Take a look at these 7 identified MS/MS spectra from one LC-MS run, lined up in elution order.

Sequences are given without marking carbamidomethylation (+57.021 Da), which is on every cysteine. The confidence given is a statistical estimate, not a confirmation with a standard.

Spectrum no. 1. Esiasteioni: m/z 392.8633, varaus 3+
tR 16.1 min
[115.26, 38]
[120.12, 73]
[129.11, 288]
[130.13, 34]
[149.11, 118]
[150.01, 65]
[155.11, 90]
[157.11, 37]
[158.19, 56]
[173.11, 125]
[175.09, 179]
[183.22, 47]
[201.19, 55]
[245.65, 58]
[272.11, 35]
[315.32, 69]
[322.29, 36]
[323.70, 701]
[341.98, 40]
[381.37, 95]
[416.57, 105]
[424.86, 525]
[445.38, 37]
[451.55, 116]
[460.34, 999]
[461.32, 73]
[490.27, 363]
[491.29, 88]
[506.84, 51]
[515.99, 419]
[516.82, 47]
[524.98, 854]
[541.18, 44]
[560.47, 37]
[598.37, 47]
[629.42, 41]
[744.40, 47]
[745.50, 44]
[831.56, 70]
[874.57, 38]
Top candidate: GAEASDRPAFR, almost certain
Error: -0.2 ppm
Protein match: Pseudouridine synthase (KEC54_21785, A0AAX3WC06)
Position in protein: 569-579
Stretches of unproven order: P8-A9
Peak labels: 175.09 = y1, 322.29 = y2, 490.27 = y4, 245.65 = y4^2, 323.70 = y5^2, 381.37 = y6^2, 424.86 = y7^2, 460.34 = y8^2, 524.98 = y9^2, 560.47 = y10^2, 129.11 = b2, 157.11 = y1-H2O, 158.19 = y1-NH3, 629.42 = y5-NH3, 744.40 = y6-NH3, 451.55 = y8-H2O^2, 515.99 = y9-H2O^2, 120.12 = immonium F, 491.29 = y4 13C

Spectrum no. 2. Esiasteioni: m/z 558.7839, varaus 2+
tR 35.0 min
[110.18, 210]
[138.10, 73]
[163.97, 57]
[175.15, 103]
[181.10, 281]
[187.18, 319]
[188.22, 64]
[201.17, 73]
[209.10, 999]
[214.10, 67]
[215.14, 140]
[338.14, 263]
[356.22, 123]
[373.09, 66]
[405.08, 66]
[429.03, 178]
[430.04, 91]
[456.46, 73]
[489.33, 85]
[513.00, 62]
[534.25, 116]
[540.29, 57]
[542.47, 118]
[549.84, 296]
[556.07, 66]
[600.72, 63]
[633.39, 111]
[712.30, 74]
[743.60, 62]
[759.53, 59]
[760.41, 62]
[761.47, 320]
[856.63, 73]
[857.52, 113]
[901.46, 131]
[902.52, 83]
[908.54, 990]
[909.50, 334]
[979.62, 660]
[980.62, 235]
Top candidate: HAFQVEVMR, almost certain
Error: -1.2 ppm
Stretches of unproven order: V7-M8
Peak labels: 175.15 = y1, 534.25 = y4, 633.39 = y5, 761.47 = y6, 908.54 = y7, 979.62 = y8, 209.10 = b2, 356.22 = b3, 712.30 = b6, 338.14 = b3-H2O, 181.10 = a2, 549.84 = p-H2O^2, 909.50 = y7 13C, 980.62 = y8 13C

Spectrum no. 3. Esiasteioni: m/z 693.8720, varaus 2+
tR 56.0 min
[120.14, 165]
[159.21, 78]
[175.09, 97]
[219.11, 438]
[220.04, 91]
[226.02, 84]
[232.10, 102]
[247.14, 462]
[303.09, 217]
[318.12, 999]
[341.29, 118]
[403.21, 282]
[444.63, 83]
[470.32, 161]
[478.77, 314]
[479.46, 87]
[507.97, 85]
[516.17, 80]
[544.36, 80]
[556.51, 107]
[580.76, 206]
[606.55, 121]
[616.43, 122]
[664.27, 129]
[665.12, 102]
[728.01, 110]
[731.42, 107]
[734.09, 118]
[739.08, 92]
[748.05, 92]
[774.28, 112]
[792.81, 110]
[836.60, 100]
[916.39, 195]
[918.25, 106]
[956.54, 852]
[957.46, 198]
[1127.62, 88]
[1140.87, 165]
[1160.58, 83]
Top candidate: FVALPQGELEQR, almost certain
Error: -0.6 ppm
Protein match: 3-deoxy-manno-octulosonate cytidylyltransferase (kdsB, A9VZK8)
Position in protein: 190-201
Stretches of unproven order: F1-V2, P5-Q6, G7-E10
Peak labels: 175.09 = y1, 303.09 = y2, 731.42 = y6, 956.54 = y8, 478.77 = y8^2, 1140.87 = y10, 247.14 = b2, 318.12 = b3, 219.11 = a2, 403.21 = a4, 957.46 = y8 13C

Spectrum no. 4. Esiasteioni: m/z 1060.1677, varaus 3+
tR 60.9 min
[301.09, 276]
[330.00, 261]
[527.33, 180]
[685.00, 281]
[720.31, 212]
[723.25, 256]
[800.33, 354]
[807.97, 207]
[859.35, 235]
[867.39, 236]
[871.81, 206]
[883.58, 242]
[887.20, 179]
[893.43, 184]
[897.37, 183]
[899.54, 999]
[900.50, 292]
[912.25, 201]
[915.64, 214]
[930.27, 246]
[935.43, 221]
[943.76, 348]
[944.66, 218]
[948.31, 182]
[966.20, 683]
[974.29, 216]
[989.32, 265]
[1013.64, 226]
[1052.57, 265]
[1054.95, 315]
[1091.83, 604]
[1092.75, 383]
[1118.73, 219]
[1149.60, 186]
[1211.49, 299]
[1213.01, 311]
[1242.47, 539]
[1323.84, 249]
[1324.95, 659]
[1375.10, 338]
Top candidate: DGQMTYSVDGTGPNRHINYEPSTLAEGLR, highly likely
Error: +0.9 ppm
Protein match: Catalase (katA, A0A1S1NVM4)
Position in protein: 376-404
Stretches of unproven order: D1-Q3, M4-T5, S7-D9, G10-P13, N14-R15, N18-E20, P21-T23, L24-R29
Peak labels: 330.00 = y6^2, 943.76 = y9, 800.33 = y14^2, 935.43 = y16^2, 1091.83 = y20^2, 1242.47 = y23^2, 1323.84 = y24^2, 301.09 = b3, 859.35 = b16^2, 915.64 = b17^2, 1118.73 = b20^2, 527.33 = y5-H2O, 944.66 = y9 13C

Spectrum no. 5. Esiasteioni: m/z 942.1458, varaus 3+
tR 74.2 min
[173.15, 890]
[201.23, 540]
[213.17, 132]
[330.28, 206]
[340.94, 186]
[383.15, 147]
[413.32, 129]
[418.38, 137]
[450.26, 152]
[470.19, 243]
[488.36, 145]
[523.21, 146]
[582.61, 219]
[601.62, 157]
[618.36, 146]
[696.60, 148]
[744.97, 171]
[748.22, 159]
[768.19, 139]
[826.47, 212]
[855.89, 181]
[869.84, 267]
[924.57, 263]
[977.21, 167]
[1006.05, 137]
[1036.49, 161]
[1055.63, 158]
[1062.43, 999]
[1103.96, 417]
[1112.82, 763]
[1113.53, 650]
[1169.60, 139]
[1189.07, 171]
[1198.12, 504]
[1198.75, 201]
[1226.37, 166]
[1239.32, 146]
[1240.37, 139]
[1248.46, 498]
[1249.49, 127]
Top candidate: SLETGLTGLDEIEIEGLGKGDDHNAIK, highly likely
Error: +0.6 ppm
Stretches of unproven order: S1-L2, T4-G5, G8-L9, D10-D22, H23-K27
Peak labels: 582.61 = y5, 977.21 = y18^2, 1062.43 = y20^2, 1112.82 = y21^2, 1248.46 = y24^2, 201.23 = b2, 330.28 = b3, 488.36 = b5, 601.62 = b6, 1103.96 = y21-H2O^2, 1189.07 = y23-H2O^2, 413.32 = b4-H2O, 173.15 = a2, 869.84 = y8 or y25-H2O^3

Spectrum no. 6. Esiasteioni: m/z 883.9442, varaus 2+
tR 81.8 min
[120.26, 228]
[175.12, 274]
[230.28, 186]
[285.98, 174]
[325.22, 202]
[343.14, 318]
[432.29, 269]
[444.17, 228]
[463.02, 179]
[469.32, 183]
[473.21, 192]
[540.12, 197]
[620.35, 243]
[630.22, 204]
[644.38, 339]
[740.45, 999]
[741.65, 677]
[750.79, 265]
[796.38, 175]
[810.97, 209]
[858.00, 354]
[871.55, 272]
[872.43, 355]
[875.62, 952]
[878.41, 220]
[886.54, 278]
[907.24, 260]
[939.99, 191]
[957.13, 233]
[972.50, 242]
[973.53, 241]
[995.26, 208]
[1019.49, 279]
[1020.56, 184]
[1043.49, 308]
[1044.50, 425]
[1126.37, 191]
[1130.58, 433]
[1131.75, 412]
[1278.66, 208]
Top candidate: QTLFFSATMPPEIER, almost certain
Error: +1.7 ppm
Stretches of unproven order: Q1-T2, P10-E14
Peak labels: 175.12 = y1, 740.45 = y6, 871.55 = y7, 972.50 = y8, 1043.49 = y9, 1130.58 = y10, 230.28 = b2, 343.14 = b3, 810.97 = y14-H2O^2, 325.22 = b3-H2O, 473.21 = b4-NH3, 620.35 = b5-NH3, 878.41 = b8-H2O, 120.26 = immonium F

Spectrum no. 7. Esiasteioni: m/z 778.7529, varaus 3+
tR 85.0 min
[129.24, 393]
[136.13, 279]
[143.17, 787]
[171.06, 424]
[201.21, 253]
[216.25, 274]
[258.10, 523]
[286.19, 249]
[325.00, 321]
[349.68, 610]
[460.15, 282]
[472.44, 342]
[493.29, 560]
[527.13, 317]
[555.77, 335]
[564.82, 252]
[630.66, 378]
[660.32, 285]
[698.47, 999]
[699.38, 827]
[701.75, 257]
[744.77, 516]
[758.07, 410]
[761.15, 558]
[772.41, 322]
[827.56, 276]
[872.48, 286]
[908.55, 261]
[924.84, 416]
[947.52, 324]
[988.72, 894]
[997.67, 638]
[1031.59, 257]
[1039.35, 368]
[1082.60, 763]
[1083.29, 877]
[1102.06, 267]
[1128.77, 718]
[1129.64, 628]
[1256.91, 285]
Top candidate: GLSTGADDYVVKPFSVPELLAR, highly likely
Error: +4.3 ppm
Stretches of unproven order: G1-L2, T4-A6, D7-V11, F14-V16, P17-E18, L19-R22
Peak labels: 472.44 = y4, 698.47 = y6, 1031.59 = y9, 1128.77 = y10, 564.82 = y10^2, 1256.91 = y11, 924.84 = y16^2, 1039.35 = y19^2, 1082.60 = y20^2, 171.06 = b2, 258.10 = b3, 143.17 = a2, 988.72 = y18^2 or b19^2, 136.13 = immonium Y, 1129.64 = y10 13C

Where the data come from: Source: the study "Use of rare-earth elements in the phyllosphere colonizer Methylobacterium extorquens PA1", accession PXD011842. The specimen is from Methylorubrum extorquens PA1. Recorded for this sample: strain: PA1; material: bacterial cells. The digesting enzyme was trypsin. How were the spectra acquired? On Orbitrap Fusion, using HCD. Low-resolution MS/MS; allow 0.5 m/z on fragment masses.